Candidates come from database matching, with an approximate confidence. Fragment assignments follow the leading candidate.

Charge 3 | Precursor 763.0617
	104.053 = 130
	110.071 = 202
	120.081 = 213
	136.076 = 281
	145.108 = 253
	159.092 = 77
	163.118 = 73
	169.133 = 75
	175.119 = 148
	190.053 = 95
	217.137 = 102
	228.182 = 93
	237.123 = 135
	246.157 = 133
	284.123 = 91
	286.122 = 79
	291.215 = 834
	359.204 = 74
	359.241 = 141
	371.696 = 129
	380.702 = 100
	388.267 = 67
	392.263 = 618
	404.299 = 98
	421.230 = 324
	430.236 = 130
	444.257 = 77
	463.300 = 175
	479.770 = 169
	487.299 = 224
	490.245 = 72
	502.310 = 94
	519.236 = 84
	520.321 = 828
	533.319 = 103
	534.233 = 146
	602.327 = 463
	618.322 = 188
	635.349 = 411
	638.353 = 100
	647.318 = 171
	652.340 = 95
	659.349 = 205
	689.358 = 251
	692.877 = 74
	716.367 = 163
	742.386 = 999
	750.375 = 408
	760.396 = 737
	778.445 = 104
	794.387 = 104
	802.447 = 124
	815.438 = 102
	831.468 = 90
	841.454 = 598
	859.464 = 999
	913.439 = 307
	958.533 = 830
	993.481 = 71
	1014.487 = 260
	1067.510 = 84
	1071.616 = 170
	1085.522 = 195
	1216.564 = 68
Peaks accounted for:
742.386 → b6-H2O
859.464 → b7
291.215 → y1
958.533 → b8
520.321 → y4
760.396 → b6
392.263 → y2
841.454 → b7-H2O
602.327 → b4
635.349 → y5
750.375 → y6
913.439 → y7
136.076 → Y immonium
1014.487 → y8
145.108 → whole tag
487.299 → b3
659.349 → b5
1085.522 → y9
618.322 → y5-NH3
463.300 → y3
1071.616 → b9
359.241 → b2
246.157 → b1
104.053 → M immonium
502.310 → y4-H2O
831.468 → a7
1067.510 → y9-H2O
1216.564 → y10
Leading candidate: [iTRAQ4plex]-TIQDGTVVLMATYDDGATK[iTRAQ4plex]
Match probability: 0.99
Modifications: an iTRAQ 4-plex tag on the N-terminus and an iTRAQ 4-plex tag on K19
Precursor mass error: -1.1 ppm
Share of listed intensity explained: 71%
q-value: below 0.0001
From protein: Protein FAM3C (Fam3c, Q91VU0)
Position in protein: 138-156
Observed mass: 2286.163 Da
Residues whose order the peaks leave open: none

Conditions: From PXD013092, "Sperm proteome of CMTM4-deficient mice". In terms of species, the sample is from Mus musculus. Conditions of this sample: material: sperm; itraq mix: Cmtm4 knockout and wild type. Proteins were digested with trypsin. Instrument of acquisition: Q Exactive.